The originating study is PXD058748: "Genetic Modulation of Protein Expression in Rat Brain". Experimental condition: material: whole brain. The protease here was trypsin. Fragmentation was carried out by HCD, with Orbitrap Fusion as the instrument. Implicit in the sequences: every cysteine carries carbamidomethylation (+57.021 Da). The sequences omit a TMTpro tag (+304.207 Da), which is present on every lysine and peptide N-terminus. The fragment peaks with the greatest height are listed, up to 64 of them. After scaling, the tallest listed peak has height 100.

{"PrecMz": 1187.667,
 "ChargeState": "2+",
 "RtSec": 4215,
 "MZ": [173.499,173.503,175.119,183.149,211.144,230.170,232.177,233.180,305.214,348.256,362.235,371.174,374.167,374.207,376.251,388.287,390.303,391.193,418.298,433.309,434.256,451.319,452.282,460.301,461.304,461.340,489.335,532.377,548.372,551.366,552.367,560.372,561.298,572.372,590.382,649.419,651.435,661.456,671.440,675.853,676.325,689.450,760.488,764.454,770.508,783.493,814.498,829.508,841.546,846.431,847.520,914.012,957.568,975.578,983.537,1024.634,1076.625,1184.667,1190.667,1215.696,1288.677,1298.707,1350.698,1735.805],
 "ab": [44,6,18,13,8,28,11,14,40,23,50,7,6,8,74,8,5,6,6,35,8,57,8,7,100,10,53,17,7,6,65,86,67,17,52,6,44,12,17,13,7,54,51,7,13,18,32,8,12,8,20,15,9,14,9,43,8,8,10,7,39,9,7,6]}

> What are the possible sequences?
* AITVASQTNCPLYVTK (0.99)

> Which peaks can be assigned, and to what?
183.149  int PL-CO
211.144  int PL
305.214  intact tag
348.256  a1
371.174  int CPL
374.207  int PLY
376.251  b1
433.309  y1-H2O
451.319  y1
461.340  a2
489.335  b2
552.367  y2
572.372  b3-H2O
590.382  b3
651.435  y3
661.456  a4
671.440  b4-H2O
689.450  b4
760.488  b5
814.498  y4
829.508  b6-H2O
847.520  b6
957.568  b7-H2O
975.578  b7
1024.634  y6
1076.625  b8
1184.667  y7
1190.667  b9
1298.707  y8
1350.698  b10

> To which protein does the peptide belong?
Dihydropyrimidinase-related protein 3 (Dpysl3, Q62952), residues 239 to 254.

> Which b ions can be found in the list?
b1, b2, b3, b4, b5, b6, b7, b8, b9 and b10.